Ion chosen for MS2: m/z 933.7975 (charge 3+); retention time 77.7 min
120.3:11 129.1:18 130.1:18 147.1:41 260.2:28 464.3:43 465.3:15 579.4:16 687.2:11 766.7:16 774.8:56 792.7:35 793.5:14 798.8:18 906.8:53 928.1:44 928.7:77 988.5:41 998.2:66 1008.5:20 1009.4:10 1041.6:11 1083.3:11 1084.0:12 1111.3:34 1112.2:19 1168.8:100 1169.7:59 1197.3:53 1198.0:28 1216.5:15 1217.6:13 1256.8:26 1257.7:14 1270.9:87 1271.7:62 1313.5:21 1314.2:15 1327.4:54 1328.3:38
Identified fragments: y1 +K 147.1 | y2 +I 260.2 | y4 +GF 464.3 | y5 +D 579.4 | y13 2+ 792.7 | y15 2+ +LD 906.8 | y18 2+ +HTD 1083.3 | y19 3+ +R 774.8 | b8 988.5 | b10 +LD 1216.5 | b11 2+ +R 687.2 | b16 2+ 998.2 | b18 2+ +PE 1111.3 | b19 2+ +D 1168.8 | b20 2+ +G 1197.3 | b20 3+ 798.8 | b21 2+ +F 1270.9 | b22 2+ +I 1327.4 | y1-H2O 129.1 | y1-NH3 130.1 | p-H2O 3+ 928.1 | immonium F 120.3 | y4 13C 465.3 | b10 13C 1217.6
Interpretation: YSIDRHTDLDRFFTINPEDGFIK (probable, 90%)
Modifications: none; Chemical formula: C127H187N33O39; Monoisotopic mass: 2798.3664 Da; Backbone bonds with an ion: 11 of 22; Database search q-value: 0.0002; Protein match: Cadherin-11 (Cdh11, P55288); Species: Mus musculus; Order not shown by the fragments: Y1-D4, H6-D8, L9-D10, F12-N16, P17-E18

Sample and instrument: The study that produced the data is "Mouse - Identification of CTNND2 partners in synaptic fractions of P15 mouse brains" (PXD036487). Organism of origin: Mus musculus. Experimental condition: strain: Swiss; material: brain synaptic membrane fraction; time: postnatal day 15. Digestion enzyme: trypsin. Fragmentation: HCD; instrument: Orbitrap Fusion. Fragment masses are of low resolution, good to about 0.5 m/z.